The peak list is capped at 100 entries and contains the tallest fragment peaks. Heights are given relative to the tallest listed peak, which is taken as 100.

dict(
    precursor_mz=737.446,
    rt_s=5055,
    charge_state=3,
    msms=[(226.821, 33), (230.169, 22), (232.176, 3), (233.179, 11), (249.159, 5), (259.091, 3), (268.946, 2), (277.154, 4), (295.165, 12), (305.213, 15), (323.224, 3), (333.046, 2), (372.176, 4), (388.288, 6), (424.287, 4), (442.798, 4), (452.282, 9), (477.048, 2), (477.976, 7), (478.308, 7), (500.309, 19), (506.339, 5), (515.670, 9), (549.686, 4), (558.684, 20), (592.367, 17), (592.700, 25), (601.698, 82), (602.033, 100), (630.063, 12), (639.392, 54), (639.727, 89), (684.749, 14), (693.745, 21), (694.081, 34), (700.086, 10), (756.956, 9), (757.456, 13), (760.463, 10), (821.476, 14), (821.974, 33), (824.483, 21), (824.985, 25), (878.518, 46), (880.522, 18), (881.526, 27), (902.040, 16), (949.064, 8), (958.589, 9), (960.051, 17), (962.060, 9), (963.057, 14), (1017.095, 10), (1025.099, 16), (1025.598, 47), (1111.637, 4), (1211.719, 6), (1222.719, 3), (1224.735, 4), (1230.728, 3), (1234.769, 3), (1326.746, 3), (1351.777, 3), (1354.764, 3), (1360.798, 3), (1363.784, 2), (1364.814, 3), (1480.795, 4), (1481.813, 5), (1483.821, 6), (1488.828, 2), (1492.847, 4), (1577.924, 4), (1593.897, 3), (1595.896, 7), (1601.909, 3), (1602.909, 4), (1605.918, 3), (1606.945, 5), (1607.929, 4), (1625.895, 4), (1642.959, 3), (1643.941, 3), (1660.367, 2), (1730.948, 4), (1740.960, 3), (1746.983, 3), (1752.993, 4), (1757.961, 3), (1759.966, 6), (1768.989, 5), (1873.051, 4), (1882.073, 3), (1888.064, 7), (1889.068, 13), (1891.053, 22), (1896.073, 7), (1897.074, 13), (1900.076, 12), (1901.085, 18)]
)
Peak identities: y2-H2O = 277.154, y2 = 295.165, cleaved tag = 305.213, a1 = 424.287, b2++ = 442.798, b1 = 452.282, b3++ = 500.309, b7++ = 902.040, b8++ = 958.589, y7 = 1211.719, y8 = 1326.746
ID: (tmtpro)-FK(tmtpro)DK(tmtpro)IEELYL (0.90)
PTMs: a TMTpro tag on the N-terminus, a TMTpro tag on K2 and a TMTpro tag on K4; Formula: C86[13C]21H171N15[15N]6O27; Calculated mass: 2209.3180 Da; Intensity explained: 8%; Bonds covered: 5 of 9; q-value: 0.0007; Protein: Long-chain fatty-acid-CoA ligase (Bd3149, Q6MIK6); Position in protein: 584-593; Protein's organism: Bdellovibrio bacteriovorus; Order not fixed by the main ion series: K4-E7, Y9-L10

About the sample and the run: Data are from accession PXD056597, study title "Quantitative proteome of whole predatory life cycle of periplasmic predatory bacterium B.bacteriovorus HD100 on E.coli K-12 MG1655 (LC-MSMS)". This one is from Bdellovibrio bacteriovorus HD100. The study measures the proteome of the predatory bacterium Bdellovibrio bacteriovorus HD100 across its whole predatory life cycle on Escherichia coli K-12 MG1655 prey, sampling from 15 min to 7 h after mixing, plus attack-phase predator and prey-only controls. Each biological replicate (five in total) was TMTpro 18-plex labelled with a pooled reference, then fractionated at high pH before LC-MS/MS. Conditions of this sample: strain: HD100 and K-12 MG1655; material: cell pellet; genotype: wild type; medium: Ca/HEPES buffer. The sample was digested using trypsin. Data were collected on Orbitrap Fusion Lumos.